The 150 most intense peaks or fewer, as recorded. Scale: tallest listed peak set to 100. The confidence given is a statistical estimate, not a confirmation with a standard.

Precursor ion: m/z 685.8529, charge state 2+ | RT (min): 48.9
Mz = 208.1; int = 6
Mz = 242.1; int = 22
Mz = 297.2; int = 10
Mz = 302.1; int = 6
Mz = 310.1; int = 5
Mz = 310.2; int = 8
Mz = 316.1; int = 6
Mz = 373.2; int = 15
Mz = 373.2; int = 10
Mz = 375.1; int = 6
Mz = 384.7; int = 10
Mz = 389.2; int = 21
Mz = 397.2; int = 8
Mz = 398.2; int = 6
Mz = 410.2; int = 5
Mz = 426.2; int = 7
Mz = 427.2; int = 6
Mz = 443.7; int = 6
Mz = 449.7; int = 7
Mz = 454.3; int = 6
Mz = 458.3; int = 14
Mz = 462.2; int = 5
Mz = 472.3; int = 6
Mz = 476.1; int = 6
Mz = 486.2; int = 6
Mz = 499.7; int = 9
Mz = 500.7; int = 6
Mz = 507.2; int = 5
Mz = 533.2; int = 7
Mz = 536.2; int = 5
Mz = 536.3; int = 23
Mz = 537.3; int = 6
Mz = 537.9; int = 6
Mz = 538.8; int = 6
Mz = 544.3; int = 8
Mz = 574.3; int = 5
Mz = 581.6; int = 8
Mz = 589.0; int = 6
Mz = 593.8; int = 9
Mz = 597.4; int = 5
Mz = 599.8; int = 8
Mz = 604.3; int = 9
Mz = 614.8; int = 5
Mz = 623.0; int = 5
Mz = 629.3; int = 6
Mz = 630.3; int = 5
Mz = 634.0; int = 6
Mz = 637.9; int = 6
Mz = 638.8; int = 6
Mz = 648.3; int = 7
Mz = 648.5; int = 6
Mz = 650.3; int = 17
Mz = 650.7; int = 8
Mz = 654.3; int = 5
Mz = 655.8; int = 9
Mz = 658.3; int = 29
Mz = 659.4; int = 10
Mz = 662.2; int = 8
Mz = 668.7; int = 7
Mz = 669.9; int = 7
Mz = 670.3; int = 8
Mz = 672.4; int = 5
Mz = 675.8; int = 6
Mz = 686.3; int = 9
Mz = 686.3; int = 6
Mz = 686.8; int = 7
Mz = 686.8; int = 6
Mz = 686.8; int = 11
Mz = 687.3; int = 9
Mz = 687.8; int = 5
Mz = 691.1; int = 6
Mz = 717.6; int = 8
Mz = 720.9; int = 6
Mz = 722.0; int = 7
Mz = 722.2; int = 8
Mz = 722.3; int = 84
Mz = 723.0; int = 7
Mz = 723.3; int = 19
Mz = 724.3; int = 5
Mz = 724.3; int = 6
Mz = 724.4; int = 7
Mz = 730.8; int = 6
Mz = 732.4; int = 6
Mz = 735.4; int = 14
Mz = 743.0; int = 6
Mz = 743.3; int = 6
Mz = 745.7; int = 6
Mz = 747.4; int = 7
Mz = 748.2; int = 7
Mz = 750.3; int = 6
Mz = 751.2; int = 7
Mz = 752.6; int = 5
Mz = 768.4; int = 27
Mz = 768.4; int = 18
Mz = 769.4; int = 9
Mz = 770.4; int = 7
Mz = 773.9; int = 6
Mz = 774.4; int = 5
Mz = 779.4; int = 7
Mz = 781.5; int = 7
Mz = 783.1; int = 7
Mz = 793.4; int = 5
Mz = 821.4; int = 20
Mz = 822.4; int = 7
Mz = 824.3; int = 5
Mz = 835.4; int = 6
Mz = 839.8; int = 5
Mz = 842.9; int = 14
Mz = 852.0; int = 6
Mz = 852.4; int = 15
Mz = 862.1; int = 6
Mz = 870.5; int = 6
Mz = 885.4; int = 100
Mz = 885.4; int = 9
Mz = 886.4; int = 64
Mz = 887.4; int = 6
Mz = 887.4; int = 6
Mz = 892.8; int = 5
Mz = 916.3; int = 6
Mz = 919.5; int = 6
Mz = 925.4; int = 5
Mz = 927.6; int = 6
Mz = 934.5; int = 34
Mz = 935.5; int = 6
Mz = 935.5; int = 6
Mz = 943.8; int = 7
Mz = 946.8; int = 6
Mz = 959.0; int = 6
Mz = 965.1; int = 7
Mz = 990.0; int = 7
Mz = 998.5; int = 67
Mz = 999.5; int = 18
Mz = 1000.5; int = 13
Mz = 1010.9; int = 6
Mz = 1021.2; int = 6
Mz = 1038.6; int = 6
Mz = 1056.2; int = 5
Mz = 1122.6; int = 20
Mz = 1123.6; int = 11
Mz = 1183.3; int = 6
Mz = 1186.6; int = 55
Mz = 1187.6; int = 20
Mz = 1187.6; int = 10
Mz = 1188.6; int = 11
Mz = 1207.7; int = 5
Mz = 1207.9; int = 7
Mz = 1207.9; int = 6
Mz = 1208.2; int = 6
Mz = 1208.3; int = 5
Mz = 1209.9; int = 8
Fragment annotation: 389.2 is y3 | 536.3 is y4 | 722.3 is y5 | 885.4 is y6 | 998.5 is y7 | 499.7 is y7 2+ | 1186.6 is y9 | 593.8 is y9 2+ | 650.3 is y10 2+ | 242.1 is b3 | 373.2 is b4 | 486.2 is b5 | 835.4 is b7 | 458.3 is a5 | 537.3 is y4 M+1 | 999.5 is y7 M+1 | 1187.6 is y9 M+1
Likeliest peptide: AIGMLYWM[Oxidation]LTR
Estimated probability: 0.99
Calculated monoisotopic mass: 1369.6886 Da
Observed mass: 1369.691 Da

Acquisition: Origin (species): Euglena gracilis. Conditions of this sample: strain: NIES-48; material: cells; treatment: aerobic; medium: nitrogen-free modified Cramer-Myers medium pH 3.5; extract: K-epsilon-GG ubiquitin remnant peptide enrichment; method: timsTOF HT, 60 min gradient, DDA. The digest was prepared with trypsin. Fragment m/z values are accurate only to about 0.5.